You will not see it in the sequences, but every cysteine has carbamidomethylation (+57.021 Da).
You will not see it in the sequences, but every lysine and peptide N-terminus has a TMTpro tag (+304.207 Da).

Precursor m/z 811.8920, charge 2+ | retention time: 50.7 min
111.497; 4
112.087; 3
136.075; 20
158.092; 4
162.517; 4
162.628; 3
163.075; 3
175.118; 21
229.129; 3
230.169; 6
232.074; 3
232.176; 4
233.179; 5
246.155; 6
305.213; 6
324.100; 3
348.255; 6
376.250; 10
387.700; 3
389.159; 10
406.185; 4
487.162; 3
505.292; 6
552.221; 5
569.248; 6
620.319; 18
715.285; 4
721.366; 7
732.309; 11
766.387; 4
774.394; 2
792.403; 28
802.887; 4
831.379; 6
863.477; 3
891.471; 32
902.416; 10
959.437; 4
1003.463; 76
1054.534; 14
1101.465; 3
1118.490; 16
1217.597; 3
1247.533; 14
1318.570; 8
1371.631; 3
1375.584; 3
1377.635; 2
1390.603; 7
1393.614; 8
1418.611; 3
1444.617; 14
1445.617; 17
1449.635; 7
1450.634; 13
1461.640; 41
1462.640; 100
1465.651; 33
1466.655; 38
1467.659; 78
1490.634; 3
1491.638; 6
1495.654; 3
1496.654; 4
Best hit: AEDTAVYYCAR
Estimated confidence: almost certain
Mods: only the fixed ones; Molecular formula: C64[13C]7H108N16[15N]2O23S; Calculated mass: 1621.7731 Da; Error: -2.2 ppm; Explained intensity: 47%; Bonds covered: 10 of 10; Residues whose order the peaks leave open: none
Peak labels: {"175.118": "y1", "246.155": "y2", "406.185": "y3", "569.248": "y4", "732.309": "y5", "831.379": "y6", "902.416": "y7", "1003.463": "y8", "1118.490": "y9", "1247.533": "y10", "376.250": "b1", "505.292": "b2", "620.319": "b3", "721.366": "b4", "792.403": "b5", "891.471": "b6", "1054.534": "b7", "1217.597": "b8", "1377.635": "b9", "158.092": "y1-NH3", "229.129": "y2-NH3", "389.159": "y3-NH3", "552.221": "y4-NH3", "715.285": "y5-NH3", "1101.465": "y9-NH3", "774.394": "b5-H2O", "348.255": "a1", "863.477": "a6", "802.887": "parent-H2O(2+)", "232.074": "internal-CA", "324.100": "internal-YC", "487.162": "internal-YYC", "112.087": "imm. R-NH3", "136.075": "imm. Y", "305.213": "intact tag"}

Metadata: The origin of the sample is Homo sapiens. Protease used: trypsin. Instrument = Orbitrap Exploris 480; fragmentation = HCD.